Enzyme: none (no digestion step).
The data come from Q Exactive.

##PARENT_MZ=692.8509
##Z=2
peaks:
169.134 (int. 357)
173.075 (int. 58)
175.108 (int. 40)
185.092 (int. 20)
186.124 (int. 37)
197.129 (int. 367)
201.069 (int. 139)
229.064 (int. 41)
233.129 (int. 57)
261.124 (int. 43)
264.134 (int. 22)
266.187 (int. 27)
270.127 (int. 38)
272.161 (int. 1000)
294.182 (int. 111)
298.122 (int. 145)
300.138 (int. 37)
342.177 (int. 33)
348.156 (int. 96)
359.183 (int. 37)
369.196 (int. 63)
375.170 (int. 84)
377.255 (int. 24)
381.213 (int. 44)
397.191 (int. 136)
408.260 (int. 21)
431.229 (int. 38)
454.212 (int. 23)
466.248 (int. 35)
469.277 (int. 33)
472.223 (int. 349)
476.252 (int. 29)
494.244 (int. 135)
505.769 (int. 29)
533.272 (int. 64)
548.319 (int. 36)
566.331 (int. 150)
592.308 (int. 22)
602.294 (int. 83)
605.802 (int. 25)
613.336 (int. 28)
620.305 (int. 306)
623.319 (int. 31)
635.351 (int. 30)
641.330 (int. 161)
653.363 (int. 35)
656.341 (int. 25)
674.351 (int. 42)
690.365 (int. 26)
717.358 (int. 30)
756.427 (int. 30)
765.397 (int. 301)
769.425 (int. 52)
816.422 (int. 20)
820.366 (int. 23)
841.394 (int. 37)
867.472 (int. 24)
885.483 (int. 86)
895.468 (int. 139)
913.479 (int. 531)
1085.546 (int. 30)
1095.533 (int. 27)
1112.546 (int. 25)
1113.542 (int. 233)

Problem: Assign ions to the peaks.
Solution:
* 375.17 = y3 +C[Carbamidomethyl]PV
* 472.22 = y4 +P
* 765.40 = y7 +PPV
* 1112.55 = y10 +PYS
* 533.27 = b5
* 620.31 = b6 +S
* 717.36 = b7 +P
* 359.18 = b7^2
* 913.48 = b9 +PV
* 505.77 = b10^2 +P
* 197.13 = y2-18
* 454.21 = y4-18
* 602.29 = b6-18
* 895.47 = b9-18
* 592.31 = a6
* 885.48 = a9
* 294.18 = internal-PPV
* 348.16 = internal-PYS
* 381.21 = internal-SPPV
* 476.25 = internal-KPYS
* 641.33 = internal-PYSPPV

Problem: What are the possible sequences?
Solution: SGKPYSPPVPC[Carbamidomethyl]PV, probability 99%